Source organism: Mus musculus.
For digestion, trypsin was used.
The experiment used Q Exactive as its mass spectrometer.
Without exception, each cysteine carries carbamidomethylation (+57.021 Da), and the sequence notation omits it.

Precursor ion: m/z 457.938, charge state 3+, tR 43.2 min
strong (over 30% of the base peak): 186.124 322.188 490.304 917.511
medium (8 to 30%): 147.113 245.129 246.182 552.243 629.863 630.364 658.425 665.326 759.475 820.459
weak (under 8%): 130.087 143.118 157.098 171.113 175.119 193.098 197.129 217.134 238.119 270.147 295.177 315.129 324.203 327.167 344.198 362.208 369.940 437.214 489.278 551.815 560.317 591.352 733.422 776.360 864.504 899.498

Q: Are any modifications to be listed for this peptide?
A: No, none.

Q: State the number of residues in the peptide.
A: 14 amino acid residues.

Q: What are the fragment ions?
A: 147.113 (y(1) +K), 246.182 (y(2) +V), 197.129 (y(3)++ +F), 490.304 (y(4) +P), 591.352 (y(5) +T), 733.422 (y(7) +AA), 820.459 (y(8) +S), 917.511 (y(9) +P), 551.815 (y(11)++ +GK), 629.863 (y(13)++ +GV), 171.113 (b(2) +IG), 130.087 (y(1)-NH3), 899.498 (y(9)-H2O), 864.504 (b(10)-H2O), 143.118 (a(2)), 157.098 (internal-GV), 186.124 (internal-GK), 217.134 (internal-PF-CO), 245.129 (internal-PF), 270.147 (internal-ATP), 327.167 (internal-PSAA), 344.198 (internal-PFV), 630.364 (y(13)++ isotope)

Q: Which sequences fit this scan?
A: IGVGKPSAATPFVK [firm]

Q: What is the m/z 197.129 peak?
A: Ion y(3)++ is the peak at m/z 197.129: the last 3 residues (FVK), charge 2+.

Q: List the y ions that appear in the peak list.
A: y1, y2, y3, y4, y5, y7, y8, y9, y11 and y13.

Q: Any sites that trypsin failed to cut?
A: It has none.

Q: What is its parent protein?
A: Titin (Ttn, A2ASS6), residues 15060 to 15073.